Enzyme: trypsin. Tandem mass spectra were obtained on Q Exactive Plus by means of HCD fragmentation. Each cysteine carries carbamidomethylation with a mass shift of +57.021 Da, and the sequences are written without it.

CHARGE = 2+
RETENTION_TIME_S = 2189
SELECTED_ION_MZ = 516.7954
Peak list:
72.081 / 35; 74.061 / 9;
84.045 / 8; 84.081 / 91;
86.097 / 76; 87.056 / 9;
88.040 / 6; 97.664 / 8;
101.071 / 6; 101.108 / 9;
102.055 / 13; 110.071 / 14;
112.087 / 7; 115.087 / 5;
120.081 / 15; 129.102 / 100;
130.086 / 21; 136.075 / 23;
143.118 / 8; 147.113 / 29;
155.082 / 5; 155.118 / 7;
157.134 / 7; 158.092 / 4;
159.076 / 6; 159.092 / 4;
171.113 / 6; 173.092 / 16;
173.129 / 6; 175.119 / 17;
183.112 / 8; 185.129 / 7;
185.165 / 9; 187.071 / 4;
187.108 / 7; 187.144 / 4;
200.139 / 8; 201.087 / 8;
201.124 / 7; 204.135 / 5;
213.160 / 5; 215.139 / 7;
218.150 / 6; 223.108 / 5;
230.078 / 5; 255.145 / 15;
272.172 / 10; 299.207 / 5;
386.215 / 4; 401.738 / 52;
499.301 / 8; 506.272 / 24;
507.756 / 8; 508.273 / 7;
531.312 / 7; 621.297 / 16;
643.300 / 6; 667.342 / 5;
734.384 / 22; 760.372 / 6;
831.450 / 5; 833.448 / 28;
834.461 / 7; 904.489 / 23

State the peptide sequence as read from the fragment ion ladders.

Precursor m/z 516.7954, charge 2+, neutral mass 1031.576 Da.

y ions, from the C-terminus, starting at water plus a proton (19.018):
y1 175.119: +156.101 = R
y2 272.172: +97.053 = P
y4 506.272: +234.100 = a mass that would fit A + Y, or F + S, or H + P
y5 621.297: +115.025 = D
y6 734.384: +113.087 = L/I
y7 833.448: +99.064 = V
y8 904.489: +71.041 = A
From: last y ion; to: whole peptide (MH+); difference: 128.09 = K

b ladder as read from the N-terminus, with a proton (1.007) as the base:
b2 200.139: +199.132 = a mass that would fit A + K
b3 299.207: +99.068 = V

These singly charged ions give only part of the sequence: KAVLD[234.100]PR. L stands for leucine or isoleucine, which have the same mass.

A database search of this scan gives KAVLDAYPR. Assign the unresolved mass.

Gap 234.100 -> AY (234.100)
Its calculated mass is 1031.576 Da, and the precursor gives 1031.576.

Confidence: confident, 99%
Marked peaks: 72.08: immonium V, 84.08: immonium K-NH3, 86.10: immonium L/I, 88.04: immonium D, 101.11: a1, 112.09: immonium R-NH3, 136.08: immonium Y, 158.09: y1-NH3, 175.12: y1, 183.11: b2-NH3, 200.14: b2, 255.15: y2-NH3, 272.17: y2, 299.21: b3, 506.27: y4, 621.30: y5, 734.38: y6, 833.45: y7, 904.49: y8